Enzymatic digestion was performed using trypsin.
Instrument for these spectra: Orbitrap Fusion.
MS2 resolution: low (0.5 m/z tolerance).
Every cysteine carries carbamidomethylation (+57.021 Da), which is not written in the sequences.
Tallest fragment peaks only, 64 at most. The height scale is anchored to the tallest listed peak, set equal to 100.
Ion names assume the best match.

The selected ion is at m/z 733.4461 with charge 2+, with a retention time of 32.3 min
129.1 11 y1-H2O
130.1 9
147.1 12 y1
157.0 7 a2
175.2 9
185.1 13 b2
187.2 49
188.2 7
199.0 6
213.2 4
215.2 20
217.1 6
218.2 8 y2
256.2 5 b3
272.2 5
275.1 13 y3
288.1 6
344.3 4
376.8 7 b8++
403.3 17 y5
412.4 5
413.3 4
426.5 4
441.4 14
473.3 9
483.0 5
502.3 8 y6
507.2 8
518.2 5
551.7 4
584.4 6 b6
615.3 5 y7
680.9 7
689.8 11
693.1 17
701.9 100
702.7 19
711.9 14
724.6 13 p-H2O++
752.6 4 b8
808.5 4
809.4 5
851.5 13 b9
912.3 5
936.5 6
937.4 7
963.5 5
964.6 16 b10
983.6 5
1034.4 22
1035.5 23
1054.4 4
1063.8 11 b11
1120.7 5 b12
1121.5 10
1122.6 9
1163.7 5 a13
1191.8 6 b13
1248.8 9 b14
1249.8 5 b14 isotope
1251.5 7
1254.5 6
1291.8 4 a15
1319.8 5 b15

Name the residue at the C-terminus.
K, that is, lysine.

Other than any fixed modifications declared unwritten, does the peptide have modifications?
No.

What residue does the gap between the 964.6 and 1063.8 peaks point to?
Between the peaks lies a gap of 99.2, matching valine (V), for which the residue mass is 99.1.

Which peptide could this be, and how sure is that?
IAAATRPAVIVGAGAK (prob. 0.99)

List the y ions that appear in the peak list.
y1, y2, y3, y5, y6 and y7.